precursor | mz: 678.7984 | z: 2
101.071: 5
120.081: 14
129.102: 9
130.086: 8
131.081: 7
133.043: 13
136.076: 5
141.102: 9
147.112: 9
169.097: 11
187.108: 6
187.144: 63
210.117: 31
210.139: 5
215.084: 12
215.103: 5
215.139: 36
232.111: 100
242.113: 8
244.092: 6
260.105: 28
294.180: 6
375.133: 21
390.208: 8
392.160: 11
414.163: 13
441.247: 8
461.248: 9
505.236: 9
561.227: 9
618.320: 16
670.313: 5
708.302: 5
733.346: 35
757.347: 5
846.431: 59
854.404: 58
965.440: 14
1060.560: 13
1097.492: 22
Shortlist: {"C[Carbamidomethyl]VDQPSNDFFK": "99%"}
Mods: carbamidomethylation on C1 | Bond coverage: 8 of 10 | Precursor neutral mass: 1355.582 Da | Residues whose order the peaks leave open: C1-V2, N7-D8
Identified fragments: a2 = 232.111; y7 = 854.404; b2 = 260.105; y9 = 1097.492; b3 = 375.133; y8-NH3 = 965.440; imm. F = 120.081; int(PSND) = 414.163; a1 = 133.043; y1-H2O = 129.102; int(PSNDF) = 561.227; y1 = 147.112; y3 = 441.247; y1-NH3 = 130.086; int(VD-CO) = 187.108; y2 = 294.180; int(DQ) = 244.092; imm. Q = 101.071; y5 = 670.313; int(VD) = 215.103; int(PSNDFF) = 708.302; y6 = 757.347

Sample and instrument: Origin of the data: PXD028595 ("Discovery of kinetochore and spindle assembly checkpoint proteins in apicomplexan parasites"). The sample originates from Plasmodium berghei anka. On-bead reduction (DTE), alkylation (iodoacetamide) and overnight trypsin digestion in urea/ammonium bicarbonate, C18 desalting; nanoLC (Easy nLC 1000, 25 cm C18, 90 min) on Q Exactive HF, data-dependent HCD top 20. Conditions of this sample: strain: ANKA; extract: immunoprecipitation (on-bead digest). Run on Q Exactive HF.